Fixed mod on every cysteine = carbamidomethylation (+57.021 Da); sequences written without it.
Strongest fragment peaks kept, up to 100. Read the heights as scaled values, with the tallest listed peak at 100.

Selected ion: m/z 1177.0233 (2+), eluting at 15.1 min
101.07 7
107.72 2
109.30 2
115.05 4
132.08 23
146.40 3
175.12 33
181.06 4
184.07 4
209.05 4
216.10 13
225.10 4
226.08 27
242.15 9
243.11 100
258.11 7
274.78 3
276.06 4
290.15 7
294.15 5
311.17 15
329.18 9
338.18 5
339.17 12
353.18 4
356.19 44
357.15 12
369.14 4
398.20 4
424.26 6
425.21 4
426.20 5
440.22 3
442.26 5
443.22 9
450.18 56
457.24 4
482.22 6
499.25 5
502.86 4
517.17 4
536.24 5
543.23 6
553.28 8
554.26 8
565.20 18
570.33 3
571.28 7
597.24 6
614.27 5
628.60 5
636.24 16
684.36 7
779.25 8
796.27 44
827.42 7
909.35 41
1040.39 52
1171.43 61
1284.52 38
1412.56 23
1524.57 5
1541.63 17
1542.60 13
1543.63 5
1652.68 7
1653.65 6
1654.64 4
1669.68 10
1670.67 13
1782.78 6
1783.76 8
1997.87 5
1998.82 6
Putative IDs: {"NQISQLQEQLMMLCADCDR": "confident, 99%"}
Modified residues: only the fixed ones
Theoretical neutral mass: 2352.0331 Da
Bond coverage: 17 of 18
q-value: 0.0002
Observed mass: 2352.032 Da
Assignments:
101.07  immonium Q
175.12  y1
216.10  SQ internal
225.10  b2-H2O
226.08  b2-NH3
242.15  QI internal
243.11  b2
258.11  QE internal
276.06  DC internal
290.15  y2
311.17  QIS-H2O internal
329.18  QIS internal
338.18  b3-H2O
339.17  b3-NH3
356.19  b3
425.21  b4-H2O
426.20  b4-NH3
443.22  b4
450.18  y3
457.24  QISQ internal
499.25  QLQE internal
553.28  b5-H2O
565.20  y4
571.28  b5
636.24  y5
684.36  b6
779.25  y6-NH3
796.27  y6
909.35  y7
1040.39  y8
1171.43  y9
1284.52  y10
1412.56  y11
1541.63  y12
1669.68  y13
1782.78  y14
1997.87  y16

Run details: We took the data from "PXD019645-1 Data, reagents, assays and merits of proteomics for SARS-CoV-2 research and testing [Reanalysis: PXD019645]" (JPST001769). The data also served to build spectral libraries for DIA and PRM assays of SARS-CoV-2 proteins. The digest was prepared with trypsin. MS instrument: Orbitrap Fusion Lumos.